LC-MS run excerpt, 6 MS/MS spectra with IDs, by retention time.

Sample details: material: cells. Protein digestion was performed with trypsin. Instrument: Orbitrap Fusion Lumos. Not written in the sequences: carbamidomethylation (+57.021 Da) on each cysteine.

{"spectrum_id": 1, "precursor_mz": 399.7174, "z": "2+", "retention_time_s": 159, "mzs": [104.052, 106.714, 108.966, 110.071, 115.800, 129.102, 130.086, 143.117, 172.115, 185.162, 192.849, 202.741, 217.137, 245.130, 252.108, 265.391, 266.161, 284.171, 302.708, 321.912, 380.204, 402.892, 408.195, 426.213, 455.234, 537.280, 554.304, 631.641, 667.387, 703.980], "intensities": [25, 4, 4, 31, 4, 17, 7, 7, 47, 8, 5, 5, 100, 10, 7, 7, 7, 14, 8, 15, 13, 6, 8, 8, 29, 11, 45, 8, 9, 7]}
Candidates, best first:
#1 MIVGNHK 0.98
Peak labels:
104.052,immonium M
110.071,immonium H
129.102,y1-H2O
130.086,y1-NH3
217.137,a2
245.130,b2
252.108,internal NH
266.161,y2-H2O
284.171,y2
380.204,y3-H2O
408.195,internal VGNH
455.234,y4
537.280,y5-NH3
554.304,y5
667.387,y6

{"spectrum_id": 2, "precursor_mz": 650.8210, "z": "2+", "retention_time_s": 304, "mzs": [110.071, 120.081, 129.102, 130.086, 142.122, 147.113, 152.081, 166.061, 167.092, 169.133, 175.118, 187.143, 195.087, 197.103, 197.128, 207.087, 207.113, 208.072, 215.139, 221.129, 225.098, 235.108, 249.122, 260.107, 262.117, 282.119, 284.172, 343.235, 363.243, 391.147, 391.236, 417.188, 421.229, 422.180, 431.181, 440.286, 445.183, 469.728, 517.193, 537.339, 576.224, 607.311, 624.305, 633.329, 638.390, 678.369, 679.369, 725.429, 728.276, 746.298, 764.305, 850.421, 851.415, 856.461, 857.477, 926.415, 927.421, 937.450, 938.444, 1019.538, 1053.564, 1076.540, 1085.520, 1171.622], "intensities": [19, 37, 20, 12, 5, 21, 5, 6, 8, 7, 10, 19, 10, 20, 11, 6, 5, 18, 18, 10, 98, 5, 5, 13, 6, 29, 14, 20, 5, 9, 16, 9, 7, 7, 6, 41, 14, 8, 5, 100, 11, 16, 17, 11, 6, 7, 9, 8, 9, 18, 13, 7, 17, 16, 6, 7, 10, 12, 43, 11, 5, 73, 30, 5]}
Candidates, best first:
#1 SHGYMSTPPPVK 0.99
Peak labels:
110.071,immonium H
129.102,y1-H2O
130.086,y1-NH3
147.113,y1
167.092,internal HG-CO
169.133,internal PV-CO
195.087,internal HG
197.103,a2
197.128,internal PV
207.087,b2-H2O
225.098,b2
282.119,b3
343.235,y3
391.236,internal PPPV
417.188,a4
422.180,b8-H2O++
431.181,b8++
440.286,y4
445.183,b4
537.339,y5
576.224,b5
607.311,y11++
638.390,y6
746.298,b7-H2O
764.305,b7
856.461,y8
1076.540,y10

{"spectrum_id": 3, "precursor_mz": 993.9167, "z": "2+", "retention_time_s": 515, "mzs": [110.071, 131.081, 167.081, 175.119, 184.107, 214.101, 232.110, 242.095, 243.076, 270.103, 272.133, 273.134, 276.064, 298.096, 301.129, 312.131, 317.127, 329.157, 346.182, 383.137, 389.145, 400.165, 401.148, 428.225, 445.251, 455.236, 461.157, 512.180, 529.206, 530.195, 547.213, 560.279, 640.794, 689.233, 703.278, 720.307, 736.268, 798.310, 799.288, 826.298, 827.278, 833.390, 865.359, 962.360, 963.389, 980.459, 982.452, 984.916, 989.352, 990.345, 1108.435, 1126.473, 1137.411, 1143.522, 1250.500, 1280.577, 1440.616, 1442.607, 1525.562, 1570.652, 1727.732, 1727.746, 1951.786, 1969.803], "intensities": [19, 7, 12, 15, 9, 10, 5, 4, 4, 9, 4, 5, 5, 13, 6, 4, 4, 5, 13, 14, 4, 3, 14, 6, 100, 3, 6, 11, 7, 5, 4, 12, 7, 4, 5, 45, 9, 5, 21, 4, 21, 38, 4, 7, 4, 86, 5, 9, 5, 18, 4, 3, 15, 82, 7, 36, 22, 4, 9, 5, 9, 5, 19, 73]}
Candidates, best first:
#1 QMGTECHYFICDVGNR 0.99
Peak labels:
110.071,immonium H
175.119,y1
232.110,a2
242.095,b2-H2O
243.076,b2-NH3
270.103,internal CH-CO
272.133,y2-NH3
273.134,internal HY-CO
276.064,internal CD
298.096,internal CH
301.129,internal HY
317.127,b3
329.157,y3-NH3
346.182,y3
389.145,internal ICD
400.165,b4-H2O
401.148,b4-NH3
428.225,y4-NH3
445.251,y4
461.157,internal CHY
529.206,b5-H2O
530.195,b5-NH3
547.213,b5
560.279,y5
640.794,y10++
689.233,b6-H2O
703.278,y6-NH3
720.307,y6
826.298,b7-H2O
827.278,b7-NH3
833.390,y7
980.459,y8
984.916,p-H2O++
989.352,b8-H2O
990.345,b8-NH3
1137.411,b9-NH3
1143.522,y9
1250.500,b10-NH3
1280.577,y10
1440.616,y11
1525.562,b12-NH3
1727.732,y14

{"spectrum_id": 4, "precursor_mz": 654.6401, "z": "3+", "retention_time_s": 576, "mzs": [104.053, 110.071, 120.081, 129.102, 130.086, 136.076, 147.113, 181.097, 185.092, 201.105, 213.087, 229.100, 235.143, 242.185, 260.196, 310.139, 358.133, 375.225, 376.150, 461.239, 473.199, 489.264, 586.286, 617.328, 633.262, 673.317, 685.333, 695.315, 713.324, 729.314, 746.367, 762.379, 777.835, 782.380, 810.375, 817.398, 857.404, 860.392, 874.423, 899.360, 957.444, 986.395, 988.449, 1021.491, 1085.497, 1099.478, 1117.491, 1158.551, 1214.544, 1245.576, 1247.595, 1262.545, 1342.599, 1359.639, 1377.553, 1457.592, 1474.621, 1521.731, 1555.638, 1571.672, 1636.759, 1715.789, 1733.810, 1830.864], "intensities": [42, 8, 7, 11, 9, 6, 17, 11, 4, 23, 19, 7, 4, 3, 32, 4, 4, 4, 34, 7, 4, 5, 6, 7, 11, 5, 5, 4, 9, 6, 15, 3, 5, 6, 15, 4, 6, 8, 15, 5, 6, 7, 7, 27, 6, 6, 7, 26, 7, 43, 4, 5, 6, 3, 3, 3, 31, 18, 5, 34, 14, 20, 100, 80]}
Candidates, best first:
#1 MPPDYISHFQEQNDLK 0.99
Peak labels:
104.053,immonium M
110.071,immonium H
120.081,immonium F
129.102,y1-H2O
130.086,y1-NH3
136.076,immonium Y
147.113,y1
185.092,internal PD-CO
201.105,a2
213.087,internal PD
229.100,b2
242.185,y2-H2O
260.196,y2
310.139,internal PPD
358.133,internal QND
375.225,y3
376.150,internal PDY
473.199,internal PPDY
489.264,y4
586.286,internal PPDYI
617.328,y5
673.317,internal PPDYIS
713.324,internal PDYISH
746.367,y6
810.375,y13-NH3++
857.404,y7-NH3
874.423,y7
1021.491,y8
1158.551,y9
1245.576,y10
1521.731,y12
1636.759,y13
1715.789,y14-H2O
1733.810,y14
1830.864,y15

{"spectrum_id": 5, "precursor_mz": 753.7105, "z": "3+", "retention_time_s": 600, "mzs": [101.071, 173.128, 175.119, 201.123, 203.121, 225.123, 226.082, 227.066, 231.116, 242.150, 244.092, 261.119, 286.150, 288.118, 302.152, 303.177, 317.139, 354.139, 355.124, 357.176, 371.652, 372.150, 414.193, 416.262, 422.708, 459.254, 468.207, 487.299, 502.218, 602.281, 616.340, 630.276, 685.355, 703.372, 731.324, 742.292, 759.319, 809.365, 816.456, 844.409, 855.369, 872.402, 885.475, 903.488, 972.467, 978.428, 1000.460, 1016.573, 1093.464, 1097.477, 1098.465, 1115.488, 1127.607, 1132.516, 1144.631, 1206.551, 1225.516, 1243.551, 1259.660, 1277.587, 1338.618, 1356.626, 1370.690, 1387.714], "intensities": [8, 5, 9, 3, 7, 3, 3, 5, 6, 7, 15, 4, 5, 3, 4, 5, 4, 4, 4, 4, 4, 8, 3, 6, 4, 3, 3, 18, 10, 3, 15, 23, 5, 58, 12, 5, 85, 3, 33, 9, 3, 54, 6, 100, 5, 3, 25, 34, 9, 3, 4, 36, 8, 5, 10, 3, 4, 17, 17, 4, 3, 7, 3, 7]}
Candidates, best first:
#1 CRGQQEIQDQLSLSEALQR 0.99
Peak labels:
101.071,immonium Q
173.128,internal LS-CO
175.119,y1
201.123,internal LS
242.150,internal IQ
244.092,internal QD
286.150,y2-NH3
288.118,internal SEA
303.177,y2
317.139,b2
357.176,internal IQD
371.652,b6-NH3++
372.150,internal QDQ
416.262,y3
487.299,y4
502.218,b4
602.281,a5
616.340,y5
630.276,b5
685.355,y6-H2O
703.372,y6
731.324,a6
742.292,b6-NH3
759.319,b6
816.456,y7
844.409,a7
855.369,b7-NH3
872.402,b7
885.475,y8-H2O
903.488,y8
972.467,a8
1000.460,b8
1016.573,y9
1097.477,b9-H2O
1098.465,b9-NH3
1115.488,b9
1127.607,y10-NH3
1144.631,y10
1243.551,b10
1259.660,y11
1338.618,b11-H2O
1356.626,b11
1370.690,y12-NH3
1387.714,y12

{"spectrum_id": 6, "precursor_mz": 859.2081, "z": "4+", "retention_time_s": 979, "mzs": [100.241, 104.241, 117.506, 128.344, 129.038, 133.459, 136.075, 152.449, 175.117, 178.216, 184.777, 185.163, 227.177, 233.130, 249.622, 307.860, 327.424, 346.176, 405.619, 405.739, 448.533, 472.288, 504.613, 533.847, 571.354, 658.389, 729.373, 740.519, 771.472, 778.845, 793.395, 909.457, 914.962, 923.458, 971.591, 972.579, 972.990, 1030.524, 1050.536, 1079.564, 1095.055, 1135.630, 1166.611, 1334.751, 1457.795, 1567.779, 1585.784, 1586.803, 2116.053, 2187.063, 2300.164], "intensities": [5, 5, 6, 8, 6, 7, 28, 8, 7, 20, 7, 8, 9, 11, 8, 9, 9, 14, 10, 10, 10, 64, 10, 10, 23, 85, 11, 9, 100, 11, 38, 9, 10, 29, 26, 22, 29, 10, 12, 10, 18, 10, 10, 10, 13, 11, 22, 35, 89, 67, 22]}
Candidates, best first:
#1 VLSDLLGHENHEIQPYVNGALYSILSVPSIR 0.90
Peak labels:
136.075,immonium Y
175.117,y1
185.163,a2
227.177,internal LL
472.288,y4
571.354,y5
658.389,y6
729.373,b13++
771.472,y7
793.395,b14++
914.962,b16-NH3++
923.458,b16++
971.591,y9
972.990,b17++
1567.779,b14-H2O
1585.784,b14
2116.053,b19
2187.063,b20
2300.164,b21